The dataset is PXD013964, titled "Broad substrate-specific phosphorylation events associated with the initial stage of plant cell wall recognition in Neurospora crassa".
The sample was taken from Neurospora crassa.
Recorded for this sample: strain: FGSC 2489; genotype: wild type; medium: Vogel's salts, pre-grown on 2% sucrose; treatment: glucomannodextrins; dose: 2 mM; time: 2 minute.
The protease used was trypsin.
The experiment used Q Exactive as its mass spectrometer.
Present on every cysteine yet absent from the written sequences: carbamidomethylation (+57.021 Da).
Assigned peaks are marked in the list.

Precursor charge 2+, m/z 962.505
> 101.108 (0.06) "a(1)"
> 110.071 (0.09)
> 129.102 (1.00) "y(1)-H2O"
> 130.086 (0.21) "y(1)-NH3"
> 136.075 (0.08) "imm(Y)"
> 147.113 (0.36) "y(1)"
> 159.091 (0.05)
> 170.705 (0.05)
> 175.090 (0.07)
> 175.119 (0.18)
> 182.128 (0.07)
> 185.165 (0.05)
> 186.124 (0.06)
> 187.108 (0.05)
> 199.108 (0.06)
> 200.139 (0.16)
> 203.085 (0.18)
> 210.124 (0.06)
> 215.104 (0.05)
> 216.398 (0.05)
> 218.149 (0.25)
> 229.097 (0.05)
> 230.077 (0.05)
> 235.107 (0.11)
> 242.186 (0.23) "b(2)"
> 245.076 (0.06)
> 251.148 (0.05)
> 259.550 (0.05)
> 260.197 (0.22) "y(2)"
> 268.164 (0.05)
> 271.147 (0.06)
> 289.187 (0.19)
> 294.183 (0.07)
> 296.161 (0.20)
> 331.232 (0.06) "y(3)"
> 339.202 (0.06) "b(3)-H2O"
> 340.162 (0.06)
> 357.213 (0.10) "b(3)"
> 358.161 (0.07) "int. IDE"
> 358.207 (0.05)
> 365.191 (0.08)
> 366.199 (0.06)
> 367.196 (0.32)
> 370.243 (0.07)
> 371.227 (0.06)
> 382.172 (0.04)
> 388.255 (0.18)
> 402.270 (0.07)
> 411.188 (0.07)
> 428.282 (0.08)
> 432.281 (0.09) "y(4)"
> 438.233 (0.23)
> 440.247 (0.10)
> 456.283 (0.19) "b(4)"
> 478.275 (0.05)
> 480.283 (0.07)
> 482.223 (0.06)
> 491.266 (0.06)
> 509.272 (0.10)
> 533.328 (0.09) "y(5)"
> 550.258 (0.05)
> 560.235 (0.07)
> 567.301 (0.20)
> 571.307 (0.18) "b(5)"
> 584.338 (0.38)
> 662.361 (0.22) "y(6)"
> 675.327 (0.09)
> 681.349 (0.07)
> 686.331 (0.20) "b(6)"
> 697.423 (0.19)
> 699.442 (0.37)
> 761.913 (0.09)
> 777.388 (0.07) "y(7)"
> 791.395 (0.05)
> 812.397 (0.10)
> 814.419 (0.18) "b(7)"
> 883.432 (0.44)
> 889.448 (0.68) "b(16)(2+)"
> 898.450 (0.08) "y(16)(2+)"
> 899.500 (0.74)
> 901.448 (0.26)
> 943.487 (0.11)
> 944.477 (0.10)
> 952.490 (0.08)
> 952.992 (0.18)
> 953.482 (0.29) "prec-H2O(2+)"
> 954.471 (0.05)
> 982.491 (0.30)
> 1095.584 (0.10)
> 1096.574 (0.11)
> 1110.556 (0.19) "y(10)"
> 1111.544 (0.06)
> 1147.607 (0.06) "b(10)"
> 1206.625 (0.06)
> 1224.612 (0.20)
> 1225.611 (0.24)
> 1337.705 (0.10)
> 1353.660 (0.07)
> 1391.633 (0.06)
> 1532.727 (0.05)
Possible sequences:
1) KLDVDDKGYIDETTAIK - 99%
Modified residues: none; Molecular formula: C84H138N20O31; Calculated monoisotopic mass: 1922.9837 Da; Matched intensity: 35%; Bond coverage: 14 of 16; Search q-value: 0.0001; Source protein: Fimbrin (fim, Q7RVP7); Position in protein: 27-43; Protein's organism: Neurospora crassa; Observed mass: 1922.995 Da; Order not shown by the fragments: G8-I10